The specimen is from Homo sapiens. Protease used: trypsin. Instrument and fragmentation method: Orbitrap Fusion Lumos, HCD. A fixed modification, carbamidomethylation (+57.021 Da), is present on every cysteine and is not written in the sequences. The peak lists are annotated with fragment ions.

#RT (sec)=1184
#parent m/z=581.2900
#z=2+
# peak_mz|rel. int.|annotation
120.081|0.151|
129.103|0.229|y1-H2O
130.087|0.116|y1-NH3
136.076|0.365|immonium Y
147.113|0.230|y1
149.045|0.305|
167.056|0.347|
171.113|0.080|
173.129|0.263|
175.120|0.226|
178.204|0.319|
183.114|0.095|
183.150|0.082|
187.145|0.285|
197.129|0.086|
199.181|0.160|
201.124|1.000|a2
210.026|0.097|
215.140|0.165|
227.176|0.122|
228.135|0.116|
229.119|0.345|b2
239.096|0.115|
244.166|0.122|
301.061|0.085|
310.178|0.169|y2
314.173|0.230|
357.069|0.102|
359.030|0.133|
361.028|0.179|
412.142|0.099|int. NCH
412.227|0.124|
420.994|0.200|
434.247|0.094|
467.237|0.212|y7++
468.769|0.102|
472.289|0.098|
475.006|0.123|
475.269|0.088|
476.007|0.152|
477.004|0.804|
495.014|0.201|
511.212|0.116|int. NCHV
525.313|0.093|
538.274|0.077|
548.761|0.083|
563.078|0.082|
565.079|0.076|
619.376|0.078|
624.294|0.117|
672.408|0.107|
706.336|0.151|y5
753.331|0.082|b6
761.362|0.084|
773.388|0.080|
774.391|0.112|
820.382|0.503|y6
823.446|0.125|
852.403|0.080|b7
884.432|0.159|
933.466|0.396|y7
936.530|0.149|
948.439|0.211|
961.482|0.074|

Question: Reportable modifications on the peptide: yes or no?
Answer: No modifications to list.

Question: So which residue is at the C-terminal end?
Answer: That is lysine (K).

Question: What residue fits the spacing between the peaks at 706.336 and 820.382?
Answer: The interval measures 114.046 and matches asparagine (N), residue mass 114.043.

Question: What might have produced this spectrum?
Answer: DLINCHVYK
Reliability: 0.99
Alternative assignments: nothing close

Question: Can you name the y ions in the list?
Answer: y1, y2, y5, y6 and y7.

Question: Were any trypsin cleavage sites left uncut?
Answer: No site was missed.

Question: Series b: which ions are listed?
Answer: b2, b6 and b7.